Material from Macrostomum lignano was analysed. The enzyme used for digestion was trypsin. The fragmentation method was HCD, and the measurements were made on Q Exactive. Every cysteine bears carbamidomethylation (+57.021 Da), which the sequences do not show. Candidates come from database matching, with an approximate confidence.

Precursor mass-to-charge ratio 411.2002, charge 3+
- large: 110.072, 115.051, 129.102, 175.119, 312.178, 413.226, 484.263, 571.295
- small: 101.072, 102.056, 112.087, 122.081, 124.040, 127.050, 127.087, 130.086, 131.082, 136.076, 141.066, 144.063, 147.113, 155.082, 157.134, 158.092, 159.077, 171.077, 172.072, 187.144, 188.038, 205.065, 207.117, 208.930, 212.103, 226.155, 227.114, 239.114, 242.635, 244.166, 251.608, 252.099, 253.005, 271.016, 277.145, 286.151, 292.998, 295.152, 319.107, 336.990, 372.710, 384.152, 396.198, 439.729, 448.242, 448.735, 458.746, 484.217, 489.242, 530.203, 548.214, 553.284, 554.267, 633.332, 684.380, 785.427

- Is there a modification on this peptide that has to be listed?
  Yes, it carries oxidation on M4.

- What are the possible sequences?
  GGGM[+15.9949]QTISATHR
Probability: 99%

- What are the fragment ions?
  101.07 is immonium Q, 110.07 is immonium H, 112.09 is immonium R-NH3, 115.05 is b2, 131.08 is int SA-CO, 141.07 is int SA-H2O, 158.09 is y1-NH3, 159.08 is int SA, 172.07 is b3, 175.12 is y1, 205.07 is int GM[+15.9949], 207.12 is y3++, 239.11 is int TH, 242.64 is y4++, 277.15 is y5-H2O++, 286.15 is y5++, 295.15 is y2-NH3, 312.18 is y2, 319.11 is b4, 396.20 is y3-NH3, 413.23 is y3, 448.24 is y8-H2O++, 448.74 is y8-NH3++, 484.22 is b6-CH4SO, 484.26 is y4, 530.20 is b6-H2O, 548.21 is b6, 553.28 is y5-H2O, 554.27 is y5-NH3, 571.30 is y5, 684.38 is y6, 785.43 is y7

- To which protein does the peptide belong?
  Paramyosin (A0A1I8H0I2), residues 688 to 699 (shared; other genes: 11).

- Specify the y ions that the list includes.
  y1, y2, y3, y4, y5, y6 and y7.